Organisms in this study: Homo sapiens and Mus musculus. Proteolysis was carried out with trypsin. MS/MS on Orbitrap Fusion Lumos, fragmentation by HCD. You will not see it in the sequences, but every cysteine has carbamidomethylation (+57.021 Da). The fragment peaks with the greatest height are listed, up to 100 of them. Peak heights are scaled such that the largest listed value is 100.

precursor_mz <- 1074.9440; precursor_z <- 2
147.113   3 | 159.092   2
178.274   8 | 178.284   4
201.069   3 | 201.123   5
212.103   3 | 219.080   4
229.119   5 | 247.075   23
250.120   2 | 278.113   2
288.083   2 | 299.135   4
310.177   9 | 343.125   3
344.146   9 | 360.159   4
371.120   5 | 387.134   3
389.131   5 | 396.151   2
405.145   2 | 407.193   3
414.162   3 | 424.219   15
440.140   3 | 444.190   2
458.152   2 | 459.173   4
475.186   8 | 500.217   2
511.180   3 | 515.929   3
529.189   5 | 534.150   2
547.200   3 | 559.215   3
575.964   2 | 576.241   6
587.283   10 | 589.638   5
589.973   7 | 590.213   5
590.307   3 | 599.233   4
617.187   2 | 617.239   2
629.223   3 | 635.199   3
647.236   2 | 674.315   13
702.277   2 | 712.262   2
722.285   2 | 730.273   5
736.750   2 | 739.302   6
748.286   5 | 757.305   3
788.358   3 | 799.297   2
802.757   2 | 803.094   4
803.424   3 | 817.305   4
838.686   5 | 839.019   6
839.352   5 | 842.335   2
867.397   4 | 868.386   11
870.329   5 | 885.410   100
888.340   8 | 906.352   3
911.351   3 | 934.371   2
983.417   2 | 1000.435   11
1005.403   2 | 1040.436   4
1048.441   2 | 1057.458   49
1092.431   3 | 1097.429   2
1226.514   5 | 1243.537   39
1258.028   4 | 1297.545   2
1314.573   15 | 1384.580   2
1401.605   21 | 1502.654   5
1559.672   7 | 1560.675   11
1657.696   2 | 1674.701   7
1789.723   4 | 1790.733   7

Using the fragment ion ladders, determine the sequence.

The precursor at m/z 1074.9440, charge 2+, has a neutral mass of 2147.873 Da.

y ladder from the C-terminus, baseline water + proton = 19.018:
y1 147.113: +128.095 = K
y2 310.177: +163.064 = Y
y3 424.219: +114.042 = N
y4 587.283: +163.064 = Y
y5 674.315: +87.032 = S
y6 788.358: +114.043 = N
y7 885.410: +97.052 = P
y8 1000.435: +115.025 = D
y9 1057.458: +57.023 = G
y10 1243.537: +186.079 = W
y11 1314.573: +71.036 = A
y12 1401.605: +87.032 = S
y13 1502.654: +101.049 = T
y14 1559.672: +57.018 = G
y15 1674.701: +115.029 = D
y16 1789.723: +115.022 = D
Subtracting the last y ion from MH+: 359.16 = an unresolved gap

b ions read from the N-terminal end; the starting point is a proton (1.007):
b2 247.075: +246.068 = a gap consistent with D + M
b3 360.159: +113.084 = L/I
b4 475.186: +115.027 = D
b5 590.213: +115.027 = D
b6 647.236: +57.023 = G
b7 748.286: +101.050 = T
b9 906.352: +158.066 = a gap consistent with A + S, or G + T
b10 1092.431: +186.079 = W

Putting the steps together: {246.068}LDDGTSAWGDPNSYNYK. This is not a full sequence. L stands for leucine or isoleucine, which have the same mass.

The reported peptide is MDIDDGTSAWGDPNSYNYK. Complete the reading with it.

Gap 246.068 -> MD (246.067)
The whole peptide comes to 2147.874 Da, against 2147.873 measured.

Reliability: high, 99%
What each peak is: 147.113 is y1 | 159.092 is imm W | 201.123 is int. DI-CO | 212.103 is int. PN | 219.080 is a2 | 229.119 is int. DI | 247.075 is b2 | 250.120 is int. YN-CO | 278.113 is int. YN | 288.083 is int. DDG | 299.135 is int. PNS | 310.177 is y2 | 344.146 is int. DID | 360.159 is b3 | 389.131 is int. DDGT | 407.193 is y3-NH3 | 414.162 is int. DPNS | 424.219 is y3 | 459.173 is int. DIDD | 475.186 is b4 | 576.241 is int. PNSYN | 587.283 is y4 | 590.213 is b5 | 629.223 is b6-H2O | 647.236 is b6 | 674.315 is y5 | 730.273 is b7-H2O | 739.302 is int. PNSYNY | 748.286 is b7 | 788.358 is y6 | 817.305 is b8-H2O | 867.397 is y7-H2O | 868.386 is y7-NH3 | 885.410 is y7 | 888.340 is b9-H2O | 906.352 is b9 | 983.417 is y8-NH3 | 1000.435 is y8 | 1040.436 is y9-NH3 | 1057.458 is y9 | 1092.431 is b10 | 1226.514 is y10-NH3 | 1243.537 is y10 | 1297.545 is y11-NH3 | 1314.573 is y11 | 1384.580 is y12-NH3 | 1401.605 is y12 | 1502.654 is y13 | 1559.672 is y14 | 1560.675 is y14 isotope | 1674.701 is y15 | 1789.723 is y16 | 1790.733 is y16 isotope